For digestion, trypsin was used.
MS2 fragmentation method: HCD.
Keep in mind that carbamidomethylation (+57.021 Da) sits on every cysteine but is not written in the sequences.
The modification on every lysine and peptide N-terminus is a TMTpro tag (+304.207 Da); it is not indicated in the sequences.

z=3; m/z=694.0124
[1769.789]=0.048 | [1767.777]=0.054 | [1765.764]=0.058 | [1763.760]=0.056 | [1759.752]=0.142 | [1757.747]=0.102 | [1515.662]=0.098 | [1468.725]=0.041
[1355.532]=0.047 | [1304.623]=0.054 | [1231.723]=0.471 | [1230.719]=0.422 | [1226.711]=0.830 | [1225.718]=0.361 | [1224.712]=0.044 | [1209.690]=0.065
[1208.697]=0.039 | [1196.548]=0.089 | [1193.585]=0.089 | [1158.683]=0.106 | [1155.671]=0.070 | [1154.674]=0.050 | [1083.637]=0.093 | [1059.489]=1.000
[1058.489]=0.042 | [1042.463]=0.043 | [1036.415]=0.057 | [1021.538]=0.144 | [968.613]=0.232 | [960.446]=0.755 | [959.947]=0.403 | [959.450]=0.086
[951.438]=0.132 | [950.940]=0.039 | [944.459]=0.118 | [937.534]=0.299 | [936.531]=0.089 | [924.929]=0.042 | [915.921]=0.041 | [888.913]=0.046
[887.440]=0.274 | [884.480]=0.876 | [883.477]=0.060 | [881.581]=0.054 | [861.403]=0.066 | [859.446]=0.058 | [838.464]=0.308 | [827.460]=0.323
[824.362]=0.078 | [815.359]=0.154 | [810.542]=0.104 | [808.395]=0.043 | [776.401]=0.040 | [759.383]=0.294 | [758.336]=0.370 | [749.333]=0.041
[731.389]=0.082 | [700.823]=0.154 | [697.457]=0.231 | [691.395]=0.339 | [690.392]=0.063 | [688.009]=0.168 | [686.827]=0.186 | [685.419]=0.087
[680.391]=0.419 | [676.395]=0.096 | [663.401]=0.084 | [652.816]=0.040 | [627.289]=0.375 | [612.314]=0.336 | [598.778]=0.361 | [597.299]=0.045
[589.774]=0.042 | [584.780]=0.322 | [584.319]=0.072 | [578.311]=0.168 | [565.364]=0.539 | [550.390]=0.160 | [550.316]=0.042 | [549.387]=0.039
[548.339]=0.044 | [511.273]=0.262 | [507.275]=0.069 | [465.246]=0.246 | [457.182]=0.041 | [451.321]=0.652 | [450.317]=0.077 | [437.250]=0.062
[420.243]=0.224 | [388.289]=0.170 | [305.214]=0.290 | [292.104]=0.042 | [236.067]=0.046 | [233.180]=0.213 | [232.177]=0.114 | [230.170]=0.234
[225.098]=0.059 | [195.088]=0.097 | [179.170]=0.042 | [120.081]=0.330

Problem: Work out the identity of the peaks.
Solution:
120.08 imm F
195.09 HG internal
305.21 cleaved tag
437.25 a1
451.32 y1
457.18 DHGF internal
465.25 b1
511.27 y6²⁺
548.34 y2-NH3
565.36 y2
584.32 a2
589.77 b7-H2O²⁺
597.30 y8²⁺
598.78 b7²⁺
612.31 b2
627.29 b8²⁺
652.82 y9-NH3²⁺
680.39 y3
688.01 p-H2O³⁺
700.82 b9²⁺
731.39 a3
749.33 b10-H2O²⁺
758.34 b10²⁺
759.38 b3
808.40 y11²⁺
815.36 b11²⁺
827.46 y4
859.45 a4
884.48 y5
887.44 b4
944.46 b5
1021.54 y6
1042.46 b6-NH3
1059.49 b6
1193.59 y8
1196.55 b7
1304.62 y9-NH3
1468.73 y10
1515.66 b10

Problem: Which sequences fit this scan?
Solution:
* CFFQGDHGFDNK: 99%

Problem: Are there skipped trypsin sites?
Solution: No missed cleavages.